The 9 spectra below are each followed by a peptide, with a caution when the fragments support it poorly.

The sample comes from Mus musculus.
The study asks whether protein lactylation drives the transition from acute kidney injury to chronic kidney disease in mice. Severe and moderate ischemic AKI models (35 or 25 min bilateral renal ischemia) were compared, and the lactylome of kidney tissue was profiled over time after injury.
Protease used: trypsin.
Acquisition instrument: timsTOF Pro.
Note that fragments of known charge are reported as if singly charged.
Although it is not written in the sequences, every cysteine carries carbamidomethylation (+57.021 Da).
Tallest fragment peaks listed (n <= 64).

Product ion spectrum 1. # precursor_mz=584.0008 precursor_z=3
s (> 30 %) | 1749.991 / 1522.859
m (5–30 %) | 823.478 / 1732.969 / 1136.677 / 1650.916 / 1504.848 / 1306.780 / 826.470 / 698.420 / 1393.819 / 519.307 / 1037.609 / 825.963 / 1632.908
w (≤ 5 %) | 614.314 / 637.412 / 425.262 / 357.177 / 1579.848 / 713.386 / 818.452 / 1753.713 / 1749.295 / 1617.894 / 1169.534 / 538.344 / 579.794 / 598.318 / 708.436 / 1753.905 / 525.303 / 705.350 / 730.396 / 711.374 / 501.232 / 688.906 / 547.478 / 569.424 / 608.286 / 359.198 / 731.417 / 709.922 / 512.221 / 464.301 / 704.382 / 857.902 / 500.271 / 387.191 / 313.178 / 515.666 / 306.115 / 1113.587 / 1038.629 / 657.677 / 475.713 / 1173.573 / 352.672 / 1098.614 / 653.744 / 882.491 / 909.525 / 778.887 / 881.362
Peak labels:
| m/z | ion |
|---|---|
| 425.26 | y3 +IHR |
| 538.34 | y4 +I |
| 637.41 | y5 +V |
| 823.48 | y7 +DA |
| 1037.61 | y8 +K(hib) |
| 519.31 | y8++ |
| 1136.68 | y9 +V |
| 1306.78 | y11 +GI |
| 1393.82 | y12 +S |
| 1522.86 | y13 +E |
| 1650.92 | y14 +Q |
| 825.96 | y14++ |
| 357.18 | b3 +VQE |
| 501.23 | b5 +SG |
| 614.31 | b6 +I |
| 713.39 | b7 +V |
| 1113.59 | b10 +K(hib)DA |
| 688.91 | y12-NH3++ |
| 1504.85 | y13-H2O |
| 1632.91 | y14-H2O |
| 598.32 | b11-NH3++ |
| 1749.99 | prec |
| 500.27 | VK(hib)DA internal |
| 826.47 | y14++ 13C |
Plausible peptides:
  VQESGIVK(hib)DAVIIHR (fairly confident, 90%)
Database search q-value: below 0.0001

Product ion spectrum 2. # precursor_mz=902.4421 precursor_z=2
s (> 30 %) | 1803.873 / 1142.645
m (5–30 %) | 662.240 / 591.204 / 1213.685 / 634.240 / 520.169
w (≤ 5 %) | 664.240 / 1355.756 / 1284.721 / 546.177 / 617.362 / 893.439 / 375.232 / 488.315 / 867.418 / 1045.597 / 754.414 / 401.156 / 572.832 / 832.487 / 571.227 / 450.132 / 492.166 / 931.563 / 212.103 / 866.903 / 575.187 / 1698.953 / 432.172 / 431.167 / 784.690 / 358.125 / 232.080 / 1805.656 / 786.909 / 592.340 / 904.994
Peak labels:
| m/z | ion |
|---|---|
| 375.23 | y3 +LSR |
| 488.32 | y4 +L |
| 617.36 | y5 +E |
| 1045.60 | y8 +DVK(hib) |
| 1142.65 | y9 +P |
| 1213.69 | y10 +A |
| 1284.72 | y11 +A |
| 1355.76 | y12 +A |
| 786.91 | y14++ +GC |
| 232.08 | b2 +AC |
| 520.17 | b5 +GCA |
| 591.20 | b6 +A |
| 662.24 | b7 +A |
| 893.44 | prec-H2O++ |
| 1803.87 | prec |
Plausible peptides:
  ACGCAAAPDVK(hib)ELLSR (fairly confident, 85%)
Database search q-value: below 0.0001

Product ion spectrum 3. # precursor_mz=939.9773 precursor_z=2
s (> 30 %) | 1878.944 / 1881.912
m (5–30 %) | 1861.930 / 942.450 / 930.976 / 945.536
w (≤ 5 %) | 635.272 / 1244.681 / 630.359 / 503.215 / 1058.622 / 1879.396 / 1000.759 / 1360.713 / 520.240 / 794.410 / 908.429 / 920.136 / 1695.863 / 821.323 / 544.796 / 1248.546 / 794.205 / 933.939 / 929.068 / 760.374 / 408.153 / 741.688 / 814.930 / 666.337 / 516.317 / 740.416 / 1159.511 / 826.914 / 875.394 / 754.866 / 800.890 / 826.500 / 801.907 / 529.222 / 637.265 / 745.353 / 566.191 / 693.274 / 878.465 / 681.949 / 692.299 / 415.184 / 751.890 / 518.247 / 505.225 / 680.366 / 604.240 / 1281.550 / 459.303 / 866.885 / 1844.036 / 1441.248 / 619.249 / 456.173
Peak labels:
| m/z | ion |
|---|---|
| 516.32 | y4 |
| 630.36 | y5 +N |
| 945.54 | y7 +TK(hib) |
| 1058.62 | y8 +I |
| 1244.68 | y10 +DA |
| 680.37 | y11++ +D |
| 794.41 | y13++ +DI |
| 520.24 | b4 |
| 635.27 | b5 +D |
| 821.32 | b7 +DA |
| 503.22 | b4-NH3 |
| 930.98 | prec-H2O++ |
| 1878.94 | prec |
Plausible peptides:
  QYDIDDAITK(hib)NLIDR (tentative, 40%)

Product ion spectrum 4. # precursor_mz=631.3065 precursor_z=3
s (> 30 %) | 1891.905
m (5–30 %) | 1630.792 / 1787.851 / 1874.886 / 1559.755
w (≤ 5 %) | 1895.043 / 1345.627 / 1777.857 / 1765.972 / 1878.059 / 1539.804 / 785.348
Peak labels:
| m/z | ion |
|---|---|
| 785.35 | y6 |
| 1345.63 | y10 |
| 1559.76 | y11 +K(hib) |
| 1630.79 | y12 +A |
| 1777.86 | y13 +F |
| 1891.91 | prec |
Plausible peptides:
  NFAK(hib)YFLHQSHEER (tentative, 40%)

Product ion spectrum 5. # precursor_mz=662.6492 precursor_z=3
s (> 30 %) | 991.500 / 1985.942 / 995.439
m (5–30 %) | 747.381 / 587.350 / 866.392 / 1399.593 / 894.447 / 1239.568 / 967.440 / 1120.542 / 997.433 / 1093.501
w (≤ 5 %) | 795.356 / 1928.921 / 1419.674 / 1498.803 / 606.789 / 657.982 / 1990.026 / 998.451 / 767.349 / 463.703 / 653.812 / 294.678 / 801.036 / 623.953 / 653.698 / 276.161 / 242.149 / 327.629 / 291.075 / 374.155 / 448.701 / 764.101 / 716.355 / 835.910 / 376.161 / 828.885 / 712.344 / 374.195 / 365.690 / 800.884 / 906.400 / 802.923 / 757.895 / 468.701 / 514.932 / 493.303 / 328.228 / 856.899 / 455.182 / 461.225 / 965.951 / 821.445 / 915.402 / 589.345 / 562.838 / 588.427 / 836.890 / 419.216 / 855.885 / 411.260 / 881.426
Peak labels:
| m/z | ion |
|---|---|
| 587.35 | y4 |
| 747.38 | y5 +C |
| 374.20 | y5++ |
| 894.45 | y6 +F |
| 991.50 | y7 +P |
| 1120.54 | y8 +E |
| 1419.67 | y11 +PMA |
| 1928.92 | y15 |
| 795.36 | b7 |
| 866.39 | b8 +A |
| 995.44 | b9 +E |
| 1239.57 | b11 +PF |
| 1399.59 | b12 +C |
| 855.89 | b14++ +PK(hib) |
| 967.44 | a9 |
| 1985.94 | prec |
Plausible peptides:
  GVCHIPMAEPFCPK(hib)TR (fairly confident, 90%)
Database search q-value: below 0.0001

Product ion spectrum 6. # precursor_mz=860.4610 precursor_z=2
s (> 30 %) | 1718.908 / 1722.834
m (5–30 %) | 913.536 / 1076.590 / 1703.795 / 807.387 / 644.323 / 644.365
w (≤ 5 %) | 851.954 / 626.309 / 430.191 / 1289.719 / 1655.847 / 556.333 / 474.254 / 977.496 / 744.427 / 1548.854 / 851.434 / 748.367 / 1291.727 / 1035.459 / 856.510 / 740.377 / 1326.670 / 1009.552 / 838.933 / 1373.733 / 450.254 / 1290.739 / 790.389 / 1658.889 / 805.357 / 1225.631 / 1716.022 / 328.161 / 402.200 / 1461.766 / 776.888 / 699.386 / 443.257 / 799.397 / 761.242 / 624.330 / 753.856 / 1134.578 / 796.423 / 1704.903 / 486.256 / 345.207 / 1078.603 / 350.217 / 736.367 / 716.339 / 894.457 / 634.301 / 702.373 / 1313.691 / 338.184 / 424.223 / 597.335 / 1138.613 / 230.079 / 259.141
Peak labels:
| m/z | ion |
|---|---|
| 345.21 | y3 +PTK |
| 474.25 | y4 +E |
| 644.37 | y6 +GL |
| 856.51 | y8 +LV |
| 913.54 | y9 +G |
| 1076.59 | y10 +Y |
| 1290.74 | y11 +K(hib) |
| 430.19 | b5 |
| 644.32 | b6 +K(hib) |
| 807.39 | b7 +Y |
| 977.50 | b9 +GL |
| 626.31 | b6-H2O |
| 402.20 | a5 |
| 851.95 | prec-NH3++ |
Plausible peptides:
  GDTGVK(hib)YGLVGLEPTK (fairly confident, 90%)
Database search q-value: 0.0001

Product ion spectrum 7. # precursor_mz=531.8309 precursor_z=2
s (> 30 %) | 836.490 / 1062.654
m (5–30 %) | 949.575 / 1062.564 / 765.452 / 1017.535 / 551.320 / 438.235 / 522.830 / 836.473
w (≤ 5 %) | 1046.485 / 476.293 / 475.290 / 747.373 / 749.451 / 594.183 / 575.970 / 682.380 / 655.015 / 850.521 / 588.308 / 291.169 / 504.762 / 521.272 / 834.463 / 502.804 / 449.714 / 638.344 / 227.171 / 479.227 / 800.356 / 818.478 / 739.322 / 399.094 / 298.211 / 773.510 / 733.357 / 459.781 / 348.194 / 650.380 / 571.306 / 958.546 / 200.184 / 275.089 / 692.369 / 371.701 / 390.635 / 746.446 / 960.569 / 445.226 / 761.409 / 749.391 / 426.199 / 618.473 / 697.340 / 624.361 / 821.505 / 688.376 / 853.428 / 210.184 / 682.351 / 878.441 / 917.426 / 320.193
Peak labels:
| m/z | ion |
|---|---|
| 291.17 | y3 +GSK |
| 438.24 | y4 +F |
| 551.32 | y5 +L |
| 765.45 | y6 +K(hib) |
| 836.49 | y7 +A |
| 949.58 | y8 +L |
| 475.29 | y8++ |
| 298.21 | b3 +LLA |
| 818.48 | y7-H2O |
| 522.83 | prec-H2O++ |
| 1062.65 | prec |
Plausible peptides:
  LLAK(hib)LFGSK (fairly confident, 90%)
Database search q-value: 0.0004

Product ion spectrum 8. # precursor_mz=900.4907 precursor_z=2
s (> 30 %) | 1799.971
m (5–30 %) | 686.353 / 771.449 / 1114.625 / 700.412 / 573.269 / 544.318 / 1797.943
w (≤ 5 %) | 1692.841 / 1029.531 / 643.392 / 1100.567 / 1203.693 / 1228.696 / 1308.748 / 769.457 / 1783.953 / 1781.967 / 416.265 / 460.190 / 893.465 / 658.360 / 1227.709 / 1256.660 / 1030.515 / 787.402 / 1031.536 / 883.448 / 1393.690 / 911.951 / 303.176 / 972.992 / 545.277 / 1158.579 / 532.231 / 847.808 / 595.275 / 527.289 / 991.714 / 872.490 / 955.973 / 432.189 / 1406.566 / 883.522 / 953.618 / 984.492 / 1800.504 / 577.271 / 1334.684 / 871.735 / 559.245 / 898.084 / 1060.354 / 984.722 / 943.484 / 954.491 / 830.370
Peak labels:
| m/z | ion |
|---|---|
| 303.18 | y3 +AGR |
| 416.27 | y4 +I |
| 544.32 | y5 +Q |
| 643.39 | y6 +V |
| 700.41 | y7 +G |
| 771.45 | y8 +A |
| 1114.63 | y10 +K(hib)E |
| 1227.71 | y11 +I |
| 460.19 | b4 |
| 573.27 | b5 +L |
| 686.35 | b6 +I |
| 1029.53 | b8 +K(hib)E |
| 1100.57 | b9 +A |
| 1256.66 | b11 +GV |
| 527.29 | y5-NH3 |
| 432.19 | a4 |
| 545.28 | a5 |
| 658.36 | a6 |
| 1799.97 | prec |
Plausible peptides:
  GCLELIK(hib)EAGVQIAGR (fairly confident, 90%)
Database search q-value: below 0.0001

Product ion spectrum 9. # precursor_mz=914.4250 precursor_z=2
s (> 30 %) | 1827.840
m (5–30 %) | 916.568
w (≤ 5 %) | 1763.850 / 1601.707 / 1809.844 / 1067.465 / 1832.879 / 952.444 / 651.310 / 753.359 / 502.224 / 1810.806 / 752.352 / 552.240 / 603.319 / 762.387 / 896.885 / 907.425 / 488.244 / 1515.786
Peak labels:
| m/z | ion |
|---|---|
| 552.24 | y4 |
| 651.31 | y5 +V |
| 752.35 | y6 +T |
| 952.44 | y8 +EA |
| 1067.47 | y9 +D |
| 488.24 | y4-CH4SO |
| 1827.84 | prec |
Plausible peptides:
  LNDGFK(hib)DEATVTEM(ox)R (tentative, 40%)